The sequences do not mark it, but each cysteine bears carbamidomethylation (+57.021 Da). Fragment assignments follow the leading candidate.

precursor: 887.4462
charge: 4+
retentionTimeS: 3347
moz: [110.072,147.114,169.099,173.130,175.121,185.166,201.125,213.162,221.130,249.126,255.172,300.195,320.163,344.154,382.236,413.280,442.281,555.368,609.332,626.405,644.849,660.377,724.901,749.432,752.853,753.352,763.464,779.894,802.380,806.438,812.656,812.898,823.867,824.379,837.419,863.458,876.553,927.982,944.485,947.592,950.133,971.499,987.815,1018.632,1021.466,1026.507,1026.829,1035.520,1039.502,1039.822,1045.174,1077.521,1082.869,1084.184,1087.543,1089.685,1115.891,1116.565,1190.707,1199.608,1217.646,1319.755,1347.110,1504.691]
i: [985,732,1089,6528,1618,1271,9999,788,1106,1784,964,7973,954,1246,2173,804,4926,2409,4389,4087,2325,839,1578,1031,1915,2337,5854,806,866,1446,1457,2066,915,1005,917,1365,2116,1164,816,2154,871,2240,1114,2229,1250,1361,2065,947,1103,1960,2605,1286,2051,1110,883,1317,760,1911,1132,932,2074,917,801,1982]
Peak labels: 175.12 y1, 442.28 y4, 555.37 y5, 626.41 y6, 763.46 y7, 382.24 y7 2+, 876.55 y8, 947.59 y9, 1018.63 y10, 1190.71 y12, 1319.76 y13, 660.38 y13 2+, 724.90 y14 2+, 806.44 y15 2+, 863.46 y16 2+, 927.98 y17 2+, 971.50 y18 2+, 300.20 internal-SLV, 413.28 internal-SLVL, 110.07 immonium H
Sequence: [Acetyl]-QGHLRSLVLGDNCLSENYEETAAALHALPGLR - 90%
Mods: acetylation on the N-terminus | Monoisotopic mass: 3545.7685 Da | Cleavages seen: 15 of 31 | Protein match: Transforming growth factor beta activator LRRC33 (NRROS, Q86YC3) | Species: Homo sapiens | Precursor neutral mass: 3545.756 Da

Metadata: Sample organism: Homo sapiens. Fragmentation technique: HCD.